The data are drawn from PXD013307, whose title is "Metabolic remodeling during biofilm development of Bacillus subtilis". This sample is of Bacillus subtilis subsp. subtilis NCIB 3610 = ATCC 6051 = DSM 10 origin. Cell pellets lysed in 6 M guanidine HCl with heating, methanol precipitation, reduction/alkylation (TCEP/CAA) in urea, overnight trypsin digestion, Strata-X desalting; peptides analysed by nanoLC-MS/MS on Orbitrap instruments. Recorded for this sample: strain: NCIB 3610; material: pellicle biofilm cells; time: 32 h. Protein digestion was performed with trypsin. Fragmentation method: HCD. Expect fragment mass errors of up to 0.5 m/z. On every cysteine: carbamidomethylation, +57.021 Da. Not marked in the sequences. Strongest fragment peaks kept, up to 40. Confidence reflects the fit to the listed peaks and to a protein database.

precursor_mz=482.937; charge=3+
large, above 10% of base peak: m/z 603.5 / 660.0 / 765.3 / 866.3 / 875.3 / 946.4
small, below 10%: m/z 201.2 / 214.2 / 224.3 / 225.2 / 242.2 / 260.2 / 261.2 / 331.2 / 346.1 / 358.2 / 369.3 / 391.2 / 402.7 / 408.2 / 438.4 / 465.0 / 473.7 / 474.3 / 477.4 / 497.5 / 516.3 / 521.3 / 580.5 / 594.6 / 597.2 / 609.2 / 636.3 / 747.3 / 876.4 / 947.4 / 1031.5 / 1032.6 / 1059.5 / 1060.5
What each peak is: 260.2 is y2 +IK, 331.2 is y3 +A, 609.2 is y5 +YD, 497.5 is y8++ +RID, 603.5 is y10++ +PD, 660.0 is y11++ +I, 214.2 is a2
Rank 1: KIPDRIDYDAIK
Assignment confidence: secure, 99%
Explained intensity: 40%
Bonds covered: 6 of 11
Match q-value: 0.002
Protein: tRNA uridine 5-carboxymethylaminomethyl modification enzyme MnmG (mnmG, P25812)
Protein positions: 568-579
Species: Bacillus subtilis
Measured neutral mass: 1445.789 Da
Order taken from the database: P3-D4, R5-D7, Y8-D9, I11-K12